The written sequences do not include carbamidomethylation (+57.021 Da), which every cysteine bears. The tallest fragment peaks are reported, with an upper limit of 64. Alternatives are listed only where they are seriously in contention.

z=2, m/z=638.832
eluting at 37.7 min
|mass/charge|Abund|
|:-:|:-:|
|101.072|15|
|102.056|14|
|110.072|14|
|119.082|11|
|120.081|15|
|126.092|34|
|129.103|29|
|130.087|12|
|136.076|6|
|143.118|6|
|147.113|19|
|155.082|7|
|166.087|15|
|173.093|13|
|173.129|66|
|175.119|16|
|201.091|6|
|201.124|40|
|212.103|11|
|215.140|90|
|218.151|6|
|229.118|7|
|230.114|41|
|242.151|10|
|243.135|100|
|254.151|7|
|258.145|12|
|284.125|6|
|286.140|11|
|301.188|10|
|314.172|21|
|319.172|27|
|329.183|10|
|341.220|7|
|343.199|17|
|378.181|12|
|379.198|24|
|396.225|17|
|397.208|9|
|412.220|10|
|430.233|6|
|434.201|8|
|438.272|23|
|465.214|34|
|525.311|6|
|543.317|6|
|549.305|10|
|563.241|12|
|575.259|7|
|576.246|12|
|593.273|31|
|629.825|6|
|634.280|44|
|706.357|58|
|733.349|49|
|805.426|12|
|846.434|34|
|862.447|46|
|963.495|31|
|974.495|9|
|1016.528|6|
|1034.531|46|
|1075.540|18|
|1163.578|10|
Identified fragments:
y1 +K	147.113
y2 +A	218.151
y3 +C	378.181
y4 +S	465.214
y5 +Q	593.273
y6 +I	706.357
y7 +V	805.426
y8 +G	862.447
y9 +T	963.495
y10 +A	1034.531
y11 +E	1163.578
b2 +IE	243.135
b3 +A	314.172
y1-18	129.103
y1-17	130.087
y2-17	201.124
y5-18	575.259
y5-17	576.246
y10-18	1016.528
b4-18	397.208
a2	215.140
precursor-18^2+	629.825
int AT-18	155.082
int AT	173.093
int ATG-18	212.103
int ATG	230.114
int IQ	242.151
int TGV	258.145
int IQS	329.183
int VIQ	341.220
Imm-Q	101.072
Imm-E	102.056
Putative peptide: IEATGVIQSCAK [near certain, 99%]
PTMs: only the fixed ones
Molecular formula: C53H93N15O19S
Monoisotopic mass: 1275.6493 Da
Share of listed intensity explained: 58%
Bond coverage: 11 of 11
Taxon: Homo sapiens
Precursor neutral mass: 1275.649 Da
Residues the ladder does not order: none

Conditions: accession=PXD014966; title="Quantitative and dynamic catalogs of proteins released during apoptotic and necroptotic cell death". Sample species: Homo sapiens. The sample: time: 1 h; method: label-free. Enzyme used for proteolysis: trypsin. Fragmentation method: HCD.